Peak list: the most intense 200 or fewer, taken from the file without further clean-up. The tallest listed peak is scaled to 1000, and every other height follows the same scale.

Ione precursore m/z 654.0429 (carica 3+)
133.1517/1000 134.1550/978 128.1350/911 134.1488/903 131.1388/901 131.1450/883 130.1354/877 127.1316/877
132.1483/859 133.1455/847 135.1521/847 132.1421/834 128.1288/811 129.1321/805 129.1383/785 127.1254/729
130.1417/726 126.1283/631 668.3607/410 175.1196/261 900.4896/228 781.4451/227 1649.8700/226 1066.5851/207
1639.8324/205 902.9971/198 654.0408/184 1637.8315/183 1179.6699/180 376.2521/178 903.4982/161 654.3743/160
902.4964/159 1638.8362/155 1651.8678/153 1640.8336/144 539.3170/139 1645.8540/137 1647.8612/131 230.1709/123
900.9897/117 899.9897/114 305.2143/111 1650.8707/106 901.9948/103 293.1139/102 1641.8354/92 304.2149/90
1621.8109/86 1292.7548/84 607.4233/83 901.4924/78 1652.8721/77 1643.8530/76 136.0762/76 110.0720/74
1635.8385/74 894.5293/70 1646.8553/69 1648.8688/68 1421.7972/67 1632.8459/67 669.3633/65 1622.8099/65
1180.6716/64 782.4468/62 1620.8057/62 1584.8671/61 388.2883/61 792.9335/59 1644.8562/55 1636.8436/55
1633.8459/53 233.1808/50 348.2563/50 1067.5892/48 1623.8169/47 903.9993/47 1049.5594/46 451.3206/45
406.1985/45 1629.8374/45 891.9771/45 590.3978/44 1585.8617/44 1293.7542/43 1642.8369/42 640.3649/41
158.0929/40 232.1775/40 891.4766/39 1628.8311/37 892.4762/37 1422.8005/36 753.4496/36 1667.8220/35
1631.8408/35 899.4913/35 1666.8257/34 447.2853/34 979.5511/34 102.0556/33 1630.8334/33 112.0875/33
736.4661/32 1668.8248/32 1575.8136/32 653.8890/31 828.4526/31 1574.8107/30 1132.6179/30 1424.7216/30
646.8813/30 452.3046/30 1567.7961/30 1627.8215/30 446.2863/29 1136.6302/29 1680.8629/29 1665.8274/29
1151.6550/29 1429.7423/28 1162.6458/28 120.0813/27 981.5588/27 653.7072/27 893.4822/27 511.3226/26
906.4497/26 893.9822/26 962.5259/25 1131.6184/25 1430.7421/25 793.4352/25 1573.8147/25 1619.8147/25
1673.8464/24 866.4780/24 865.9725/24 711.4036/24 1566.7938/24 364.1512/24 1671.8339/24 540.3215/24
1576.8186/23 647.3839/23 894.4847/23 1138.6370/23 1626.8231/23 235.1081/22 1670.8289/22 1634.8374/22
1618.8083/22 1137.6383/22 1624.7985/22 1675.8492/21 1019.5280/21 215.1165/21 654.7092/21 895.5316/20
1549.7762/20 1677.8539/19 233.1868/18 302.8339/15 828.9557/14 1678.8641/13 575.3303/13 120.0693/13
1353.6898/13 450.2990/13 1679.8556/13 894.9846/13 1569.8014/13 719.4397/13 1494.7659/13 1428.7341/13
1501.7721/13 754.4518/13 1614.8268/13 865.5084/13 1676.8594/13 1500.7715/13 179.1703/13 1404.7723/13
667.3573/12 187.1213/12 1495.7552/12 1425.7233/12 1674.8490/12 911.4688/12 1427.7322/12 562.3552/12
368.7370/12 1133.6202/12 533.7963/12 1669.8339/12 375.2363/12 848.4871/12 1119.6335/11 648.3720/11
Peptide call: [+304.2071]-AYEILSNEEK[+304.2071]R
Match confidence: 99%
Runners-up: none found
Molecular formula: C74[13C]14H144N18[15N]4O27
Precursor error: +7.5 ppm
Share of listed intensity explained: 76%
Bonds covered: 10 of 10
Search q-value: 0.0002
Protein: DnaJ homolog subfamily C member 16 (Dnajc16, Q80TN4)
Order taken from the database: none
Explained peaks:
102.0556 → imm. E
112.0875 → imm. R-NH3
126.1283 → tag reporter
127.1254 → tag reporter
127.1316 → tag reporter
128.1288 → tag reporter
128.1350 → tag reporter
129.1321 → tag reporter
129.1383 → tag reporter
130.1354 → tag reporter
130.1417 → tag reporter
131.1388 → tag reporter
131.1450 → tag reporter
132.1421 → tag reporter
132.1483 → tag reporter
133.1455 → tag reporter
133.1517 → tag reporter
134.1488 → tag reporter
134.1550 → tag reporter
135.1521 → tag reporter
136.0762 → imm. Y
158.0929 → y1-NH3
175.1196 → y1
304.2149 → y2++
305.2143 → tag ion
348.2563 → a1
368.7370 → y3++
376.2521 → b1
406.1985 → internal YEI
511.3226 → a2
533.7963 → y6++
539.3170 → b2
540.3215 → b2 isotope
590.3978 → y2-NH3
607.4233 → y2
640.3649 → a3
646.8813 → y8++
647.3839 → y8++ isotope
654.0408 → prec+++
654.3743 → prec+++ isotope
654.7092 → prec+++ 2nd isotope
668.3607 → b3
669.3633 → b3 isotope
711.4036 → y9++
719.4397 → y3-NH3
736.4661 → y3
753.4496 → a4
754.4518 → a4 isotope
781.4451 → b4
782.4468 → b4 isotope
792.9335 → y10++
793.4352 → y10++ isotope
848.4871 → y4-NH3
865.5084 → y4
894.5293 → b5
895.5316 → b5 isotope
962.5259 → y5-NH3
979.5511 → y5
981.5588 → b6
1049.5594 → y6-NH3
1066.5851 → y6
1067.5892 → y6 isotope
1162.6458 → y7-NH3
1179.6699 → y7
1180.6716 → y7 isotope
1292.7548 → y8
1293.7542 → y8 isotope
1353.6898 → b9
1404.7723 → y9-NH3
1421.7972 → y9
1422.8005 → y9 isotope
1584.8671 → y10
1585.8617 → y10 isotope

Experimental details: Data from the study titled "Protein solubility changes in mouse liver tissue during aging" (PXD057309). The sample was taken from Mus musculus. The sample: run type: fraction series; material: liver; fraction: 40. Peptides were produced with trypsin as the protease. Instrument: Orbitrap Exploris 480; fragmentation: HCD.